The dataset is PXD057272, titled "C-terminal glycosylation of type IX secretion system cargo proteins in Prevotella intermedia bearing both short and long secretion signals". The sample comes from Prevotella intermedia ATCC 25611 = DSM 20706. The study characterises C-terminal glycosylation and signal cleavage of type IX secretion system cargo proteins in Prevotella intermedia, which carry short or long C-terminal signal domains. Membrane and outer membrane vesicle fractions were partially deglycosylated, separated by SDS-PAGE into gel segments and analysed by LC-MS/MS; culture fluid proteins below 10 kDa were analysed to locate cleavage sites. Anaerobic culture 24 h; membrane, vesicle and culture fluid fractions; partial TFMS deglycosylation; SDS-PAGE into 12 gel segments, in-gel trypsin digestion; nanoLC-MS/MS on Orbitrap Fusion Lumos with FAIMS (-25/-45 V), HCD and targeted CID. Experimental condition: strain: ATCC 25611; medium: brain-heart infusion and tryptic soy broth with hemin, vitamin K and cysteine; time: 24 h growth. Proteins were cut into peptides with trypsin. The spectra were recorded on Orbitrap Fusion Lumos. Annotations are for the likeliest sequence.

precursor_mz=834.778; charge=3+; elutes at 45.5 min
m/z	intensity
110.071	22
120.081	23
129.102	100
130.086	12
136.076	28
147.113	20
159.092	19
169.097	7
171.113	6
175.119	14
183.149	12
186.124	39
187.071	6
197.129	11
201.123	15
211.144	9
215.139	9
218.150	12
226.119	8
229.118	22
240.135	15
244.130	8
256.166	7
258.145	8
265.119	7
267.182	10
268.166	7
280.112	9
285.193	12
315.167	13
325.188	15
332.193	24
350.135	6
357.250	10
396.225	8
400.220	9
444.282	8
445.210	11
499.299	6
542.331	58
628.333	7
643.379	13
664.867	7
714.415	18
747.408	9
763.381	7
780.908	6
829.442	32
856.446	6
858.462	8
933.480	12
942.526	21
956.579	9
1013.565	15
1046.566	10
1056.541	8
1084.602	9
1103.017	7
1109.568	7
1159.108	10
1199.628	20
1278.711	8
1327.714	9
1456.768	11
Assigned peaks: 147.113 = y1 +K | 218.150 = y2 +A | 332.193 = y3 +N | 542.331 = y5 +PI | 643.379 = y6 +T | 714.415 = y7 +A | 829.442 = y8 +D | 942.526 = y9 +L | 1013.565 = y10 +A | 1084.602 = y11 +A | 1199.628 = y12 +D | 1327.714 = y13 +K | 1456.768 = y14 +E | 1109.568 = y20^2 | 1159.108 = y21^2 +V | 186.124 = b2 +GK | 285.193 = b3 +V | 400.220 = b4 +D | 747.408 = b7 +FSL | 933.480 = b8 +W | 1046.566 = b9 +I | 780.908 = b14^2 | 129.102 = y1-18 | 130.086 = y1-17 | 201.123 = y2-17 | 315.167 = y3-17 | 169.097 = b2-17 | 267.182 = b3-18 | 268.166 = b3-17 | 183.149 = internal PI-28 | 187.071 = internal DA | 211.144 = internal PI | 229.118 = internal LD | 240.135 = internal EK-18 | 244.130 = internal KD | 256.166 = internal AAL | 258.145 = internal EK | 325.188 = internal PIN | 350.135 = internal DFS | 396.225 = internal PINA | 120.081 = imm. F | 159.092 = imm. W
Top hit: GKVDFSLWIEKDAALDATPINAK
ID confidence: very high
PTMs: none
Formula: C114H180N28O35
Explained intensity: 76%
Order not fixed by the main ion series: G1-K2, F5-L7, P19-I20